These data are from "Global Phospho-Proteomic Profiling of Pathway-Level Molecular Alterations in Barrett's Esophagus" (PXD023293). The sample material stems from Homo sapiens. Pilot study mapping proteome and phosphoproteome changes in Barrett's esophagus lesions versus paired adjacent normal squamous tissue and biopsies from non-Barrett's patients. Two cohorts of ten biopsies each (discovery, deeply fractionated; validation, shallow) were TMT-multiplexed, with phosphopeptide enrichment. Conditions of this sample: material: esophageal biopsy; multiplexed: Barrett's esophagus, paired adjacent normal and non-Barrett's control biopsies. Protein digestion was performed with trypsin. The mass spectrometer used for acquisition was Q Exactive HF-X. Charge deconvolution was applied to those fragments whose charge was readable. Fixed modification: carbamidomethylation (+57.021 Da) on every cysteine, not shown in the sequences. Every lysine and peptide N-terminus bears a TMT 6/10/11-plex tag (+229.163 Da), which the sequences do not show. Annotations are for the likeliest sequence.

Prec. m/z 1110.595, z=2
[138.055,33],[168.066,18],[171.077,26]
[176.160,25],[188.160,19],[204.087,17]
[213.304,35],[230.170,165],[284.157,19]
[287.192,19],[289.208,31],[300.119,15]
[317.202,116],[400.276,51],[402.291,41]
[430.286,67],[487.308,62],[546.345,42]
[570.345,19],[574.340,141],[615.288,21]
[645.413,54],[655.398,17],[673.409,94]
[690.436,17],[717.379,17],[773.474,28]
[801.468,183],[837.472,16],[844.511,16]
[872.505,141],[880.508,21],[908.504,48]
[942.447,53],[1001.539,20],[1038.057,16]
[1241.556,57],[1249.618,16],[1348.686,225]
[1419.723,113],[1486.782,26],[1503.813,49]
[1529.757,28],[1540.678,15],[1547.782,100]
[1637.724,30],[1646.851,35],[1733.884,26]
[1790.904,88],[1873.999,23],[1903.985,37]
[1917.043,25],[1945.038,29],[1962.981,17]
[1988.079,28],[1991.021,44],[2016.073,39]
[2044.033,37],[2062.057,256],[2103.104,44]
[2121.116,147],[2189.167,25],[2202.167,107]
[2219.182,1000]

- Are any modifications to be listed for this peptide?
  No, none to report.

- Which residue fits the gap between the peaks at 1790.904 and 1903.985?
  They sit 113.081 apart, and that matches leucine or isoleucine (L/I) (residue mass 113.084).

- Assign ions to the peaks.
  {"1348.686": "y14", "801.468": "b6", "230.170": "intact tag", "872.505": "b7", "574.340": "b4", "317.202": "b1", "1419.723": "y15", "1547.782": "y16", "673.409": "b5", "1790.904": "y19", "430.286": "b2", "487.308": "b3", "645.413": "a5", "1503.813": "b13", "2103.104": "b20", "546.345": "a4", "402.291": "a2", "2016.073": "b19", "1903.985": "y20", "1646.851": "y17", "289.208": "a1", "1945.038": "b18", "1988.079": "a19", "773.474": "a6", "1733.884": "y18", "1486.782": "b13-NH3", "1917.043": "a18", "1873.999": "b17", "1001.539": "y11", "655.398": "b5-H2O", "717.379": "y8", "844.511": "a7"}

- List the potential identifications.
  SLGSVQAPSYGARPVSSAASV
P(correct): 0.99
Lower-ranked matches: -

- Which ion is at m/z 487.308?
  The peak at m/z 487.308 is assigned to b3, which represents the first 3 residues (SLG), charge 1+.